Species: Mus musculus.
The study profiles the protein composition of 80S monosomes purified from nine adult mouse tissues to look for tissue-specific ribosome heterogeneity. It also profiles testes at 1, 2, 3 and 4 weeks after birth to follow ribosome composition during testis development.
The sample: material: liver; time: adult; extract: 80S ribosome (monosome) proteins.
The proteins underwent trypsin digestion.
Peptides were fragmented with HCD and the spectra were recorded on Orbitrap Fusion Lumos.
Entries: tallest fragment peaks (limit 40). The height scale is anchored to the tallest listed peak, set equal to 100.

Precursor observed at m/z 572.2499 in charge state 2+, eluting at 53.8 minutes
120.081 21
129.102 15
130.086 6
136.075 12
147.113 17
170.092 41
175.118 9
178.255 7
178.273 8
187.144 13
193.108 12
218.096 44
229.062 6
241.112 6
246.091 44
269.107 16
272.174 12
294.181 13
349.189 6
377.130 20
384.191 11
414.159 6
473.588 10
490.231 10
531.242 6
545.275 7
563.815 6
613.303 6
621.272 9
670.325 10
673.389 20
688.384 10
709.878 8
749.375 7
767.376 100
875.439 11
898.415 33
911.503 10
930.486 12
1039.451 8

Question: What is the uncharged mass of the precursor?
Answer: The neutral mass is 1142.485 Da, from (m/z − 1.00728) × 2.

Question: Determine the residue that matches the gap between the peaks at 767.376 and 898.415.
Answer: Gap: 131.039 | Match: methionine (M) | Residue mass: 131.040

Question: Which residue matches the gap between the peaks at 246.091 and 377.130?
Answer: The observed gap, 131.039, agrees with the residue mass of methionine (M), 131.040.

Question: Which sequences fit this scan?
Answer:
  NMMPSSFAMK: 0.99

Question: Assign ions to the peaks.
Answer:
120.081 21 imm. F
129.102 15 y1-H2O+
130.086 6 y1-NH3+
136.075 12 unknown
147.113 17 y1+
170.092 41 unknown
175.118 9 unknown
178.255 7 unknown
178.273 8 unknown
187.144 13 unknown
193.108 12 unknown
218.096 44 a2+
229.062 6 b2-NH3+
241.112 6 unknown
246.091 44 b2+
269.107 16 unknown
272.174 12 unknown
294.181 13 unknown
349.189 6 y3+
377.130 20 b3+
384.191 11 y7++
414.159 6 unknown
473.588 10 unknown
490.231 10 int(PSSFA)
531.242 6 unknown
545.275 7 unknown
563.815 6 unknown
613.303 6 unknown
621.272 9 int(PSSFAM)
670.325 10 y6+
673.389 20 unknown
688.384 10 unknown
709.878 8 unknown
749.375 7 unknown
767.376 100 y7+
875.439 11 unknown
898.415 33 y8+
911.503 10 unknown
930.486 12 unknown
1039.451 8 unknown

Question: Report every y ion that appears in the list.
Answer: y1, y3, y6, y7 and y8.

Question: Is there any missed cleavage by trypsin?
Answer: None present.

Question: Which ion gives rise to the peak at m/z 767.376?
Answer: The signal at m/z 767.376 corresponds to y7+, namely the last 7 residues (PSSFAMK), charge 1+.

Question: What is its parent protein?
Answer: Ribosome quality control complex subunit NEMF (Nemf, Q8CCP0), residues 68 to 77.